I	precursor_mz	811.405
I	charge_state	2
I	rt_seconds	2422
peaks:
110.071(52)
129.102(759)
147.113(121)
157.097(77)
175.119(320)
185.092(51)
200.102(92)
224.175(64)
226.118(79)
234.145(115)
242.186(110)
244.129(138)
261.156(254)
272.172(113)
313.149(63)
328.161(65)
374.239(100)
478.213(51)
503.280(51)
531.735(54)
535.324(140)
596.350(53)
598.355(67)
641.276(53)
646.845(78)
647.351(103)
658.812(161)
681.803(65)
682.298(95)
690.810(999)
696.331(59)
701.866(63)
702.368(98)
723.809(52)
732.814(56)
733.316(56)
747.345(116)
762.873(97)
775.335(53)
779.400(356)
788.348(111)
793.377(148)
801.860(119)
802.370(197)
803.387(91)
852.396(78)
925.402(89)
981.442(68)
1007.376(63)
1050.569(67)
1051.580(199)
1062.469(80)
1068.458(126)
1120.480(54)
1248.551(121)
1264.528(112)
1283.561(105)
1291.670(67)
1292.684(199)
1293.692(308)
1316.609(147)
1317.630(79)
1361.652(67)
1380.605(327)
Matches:
* KLPSQSEMM[+15.9949]AEINK, tentative, 50%
* KLPSQSEM[+15.9949]MAEINK, tentative, 50%
Protein match: Flavin-containing monooxygenase 5 (Fmo5, Q8K4C0)
Residues: 398-411
Organism: Rattus norvegicus
Measured neutral mass: 1620.795 Da
Assigned peaks for the leading candidate:
- 129.102: y_1-H2O
- 147.113: y_1
- 224.175: b_2-H2O
- 242.186: b_2
- 244.129: y_2-NH3
- 261.156: y_2
- 313.149: int PSQ
- 374.239: y_3
- 503.280: y_4
- 658.812: y_12-CH4SO++
- 681.803: y_12-H2O++
- 682.298: y_12-NH3++
- 690.810: y_12++
- 747.345: y_13++
- 779.400: precursor-CH4SO++
- 852.396: y_7
- 981.442: y_8
- 1068.458: y_9
- 1248.551: b_11
- 1283.561: y_11
- 1316.609: y_12-CH4SO
- 1361.652: b_12
- 1380.605: y_12

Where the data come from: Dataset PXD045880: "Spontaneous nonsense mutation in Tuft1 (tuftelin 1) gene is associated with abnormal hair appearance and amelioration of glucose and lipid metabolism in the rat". The specimen is from Rattus norvegicus. Sample conditions: strain: BXH6 recombinant inbred; material: liver; genotype: wild type. The enzyme used for digestion was trypsin. Mass spectrometer Orbitrap Exploris 480, fragmentation HCD.